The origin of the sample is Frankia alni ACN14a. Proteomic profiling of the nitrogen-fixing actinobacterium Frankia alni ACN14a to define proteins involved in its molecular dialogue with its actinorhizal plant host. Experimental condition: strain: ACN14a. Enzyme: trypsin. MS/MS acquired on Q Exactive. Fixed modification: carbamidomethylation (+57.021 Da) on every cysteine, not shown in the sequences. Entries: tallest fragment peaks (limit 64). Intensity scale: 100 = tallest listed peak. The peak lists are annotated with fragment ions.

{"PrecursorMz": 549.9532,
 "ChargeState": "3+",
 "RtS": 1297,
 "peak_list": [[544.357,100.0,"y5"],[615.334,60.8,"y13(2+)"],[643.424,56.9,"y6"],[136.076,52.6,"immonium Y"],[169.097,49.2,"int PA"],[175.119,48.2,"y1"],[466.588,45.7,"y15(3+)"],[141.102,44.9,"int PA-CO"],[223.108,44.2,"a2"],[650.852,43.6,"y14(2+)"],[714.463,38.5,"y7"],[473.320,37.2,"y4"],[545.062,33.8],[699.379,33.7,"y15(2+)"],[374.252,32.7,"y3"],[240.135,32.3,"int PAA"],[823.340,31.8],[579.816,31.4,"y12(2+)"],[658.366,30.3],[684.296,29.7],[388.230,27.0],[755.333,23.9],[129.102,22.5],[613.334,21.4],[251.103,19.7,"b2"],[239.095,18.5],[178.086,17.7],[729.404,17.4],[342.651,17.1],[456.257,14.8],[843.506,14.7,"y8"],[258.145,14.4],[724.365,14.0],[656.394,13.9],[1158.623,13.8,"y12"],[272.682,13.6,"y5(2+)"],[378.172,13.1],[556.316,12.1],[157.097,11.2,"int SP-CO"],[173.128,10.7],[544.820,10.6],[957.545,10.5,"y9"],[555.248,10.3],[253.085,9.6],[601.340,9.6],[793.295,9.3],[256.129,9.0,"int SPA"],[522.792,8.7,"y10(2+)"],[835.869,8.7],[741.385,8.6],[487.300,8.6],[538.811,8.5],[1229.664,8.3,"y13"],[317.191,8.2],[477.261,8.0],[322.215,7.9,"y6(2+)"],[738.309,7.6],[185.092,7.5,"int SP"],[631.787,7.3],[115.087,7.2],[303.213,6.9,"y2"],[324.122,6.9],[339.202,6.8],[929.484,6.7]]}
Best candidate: YSPAAGGSNEAVAVAKR (almost certain, 99%)
Calculated mass: 1646.8376 Da
Error: +0.1 ppm
Bonds covered: 14 of 16
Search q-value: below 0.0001
Taxon: Frankia alni
Measured neutral mass: 1646.838 Da